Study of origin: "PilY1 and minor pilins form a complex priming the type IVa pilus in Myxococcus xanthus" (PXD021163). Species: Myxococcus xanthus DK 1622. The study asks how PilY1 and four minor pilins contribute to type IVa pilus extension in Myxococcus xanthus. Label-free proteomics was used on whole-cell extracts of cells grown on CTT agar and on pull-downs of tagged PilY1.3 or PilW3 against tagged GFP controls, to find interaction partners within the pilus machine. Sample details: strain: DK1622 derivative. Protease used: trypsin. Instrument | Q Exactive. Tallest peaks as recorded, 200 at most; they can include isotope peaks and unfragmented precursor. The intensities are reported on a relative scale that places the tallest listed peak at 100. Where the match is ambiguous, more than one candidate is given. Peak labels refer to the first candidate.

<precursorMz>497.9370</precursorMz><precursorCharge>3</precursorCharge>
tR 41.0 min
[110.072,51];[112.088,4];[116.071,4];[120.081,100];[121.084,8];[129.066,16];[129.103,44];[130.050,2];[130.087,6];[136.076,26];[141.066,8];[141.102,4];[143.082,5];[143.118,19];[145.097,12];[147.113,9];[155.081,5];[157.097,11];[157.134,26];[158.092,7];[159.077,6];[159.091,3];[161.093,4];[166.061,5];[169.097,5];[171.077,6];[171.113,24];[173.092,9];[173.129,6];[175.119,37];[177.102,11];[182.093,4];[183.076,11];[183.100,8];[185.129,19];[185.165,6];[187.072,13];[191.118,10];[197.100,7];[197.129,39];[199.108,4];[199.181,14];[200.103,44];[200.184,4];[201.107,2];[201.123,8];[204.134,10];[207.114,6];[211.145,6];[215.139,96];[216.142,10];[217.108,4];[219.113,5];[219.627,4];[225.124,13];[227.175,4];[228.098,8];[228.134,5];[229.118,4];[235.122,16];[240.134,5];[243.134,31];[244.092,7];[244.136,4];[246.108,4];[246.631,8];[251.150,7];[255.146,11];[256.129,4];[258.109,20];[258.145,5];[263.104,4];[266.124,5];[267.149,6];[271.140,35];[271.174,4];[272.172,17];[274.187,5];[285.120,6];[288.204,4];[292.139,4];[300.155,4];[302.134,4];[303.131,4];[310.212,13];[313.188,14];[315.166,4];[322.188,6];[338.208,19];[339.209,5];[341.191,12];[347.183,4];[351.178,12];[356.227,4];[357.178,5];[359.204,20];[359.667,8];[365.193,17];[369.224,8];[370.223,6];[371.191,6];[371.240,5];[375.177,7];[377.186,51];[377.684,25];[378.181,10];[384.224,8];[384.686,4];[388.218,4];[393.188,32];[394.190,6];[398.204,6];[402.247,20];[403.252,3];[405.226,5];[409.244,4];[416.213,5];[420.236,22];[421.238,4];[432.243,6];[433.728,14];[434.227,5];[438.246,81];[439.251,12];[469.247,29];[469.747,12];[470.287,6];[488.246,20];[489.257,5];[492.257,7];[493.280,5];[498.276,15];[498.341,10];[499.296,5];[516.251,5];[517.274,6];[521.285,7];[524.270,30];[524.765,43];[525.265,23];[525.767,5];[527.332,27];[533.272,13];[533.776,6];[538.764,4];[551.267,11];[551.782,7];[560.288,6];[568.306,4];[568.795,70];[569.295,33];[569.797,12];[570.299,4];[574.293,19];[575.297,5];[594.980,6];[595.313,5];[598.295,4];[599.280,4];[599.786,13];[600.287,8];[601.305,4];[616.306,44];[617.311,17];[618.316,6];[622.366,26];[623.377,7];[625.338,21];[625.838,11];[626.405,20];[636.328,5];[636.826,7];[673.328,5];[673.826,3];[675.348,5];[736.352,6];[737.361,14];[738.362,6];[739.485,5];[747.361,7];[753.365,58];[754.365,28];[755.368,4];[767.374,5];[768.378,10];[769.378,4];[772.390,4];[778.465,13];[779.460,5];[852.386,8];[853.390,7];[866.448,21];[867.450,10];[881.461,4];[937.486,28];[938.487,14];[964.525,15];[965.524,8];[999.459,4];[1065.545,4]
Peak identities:
215.139  a2
568.795  y10++
753.365  y6
377.186  y6++
110.072  Imm-H
616.306  y5
200.103  internal AQ
524.765  y9-NH3++
175.119  y1
271.140  internal AQA
569.295  y10++ isotope
243.134  b2
524.270  y9-H2O++
469.247  y8++
937.486  y8
754.365  y6 isotope
157.134  internal IA-CO
525.265  y9-NH3++ isotope
625.338  y11++
866.448  y7
258.109  internal QE
359.204  y3
488.246  y4
338.208  b3-H2O
185.129  internal IA
272.172  y2
617.311  y5 isotope
199.181  internal LI-CO
938.487  y8 isotope
313.188  internal IAQ
433.728  y7++
533.272  y9++
225.124  b2-H2O
569.797  y10++ 2nd isotope
469.747  y8++ isotope
341.191  y3-H2O
255.146  y2-NH3
625.838  y11++ isotope
216.142  a2 isotope
867.450  y7 isotope
384.224  internal IAQA
251.150  internal LH
492.257  precursor-NH3+++
158.092  y1-NH3
618.316  y5 2nd isotope
533.776  y9++ isotope
322.188  internal ALH
339.209  b3-H2O isotope
525.767  y9-NH3++ 2nd isotope
266.124  internal HQ
434.227  y7++ isotope
755.368  y6 2nd isotope
598.295  y5-H2O
409.244  b4-H2O
244.136  b2 isotope
227.175  internal LI
570.299  y10++ 3rd isotope
1065.545  y9
200.184  internal LI-CO isotope
112.088  Imm-R-NH3
599.280  y5-NH3
201.107  internal AQ isotope
Leading candidate: ELIAQALHQESPR, firm
Formula: C64H106N20O21; Theoretical neutral mass: 1490.7841 Da; Precursor error: +3.4 ppm; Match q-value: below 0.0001; Protein: Sigma-54 dependent DNA-binding response regulator (MXAN_4240, Q1D4K8)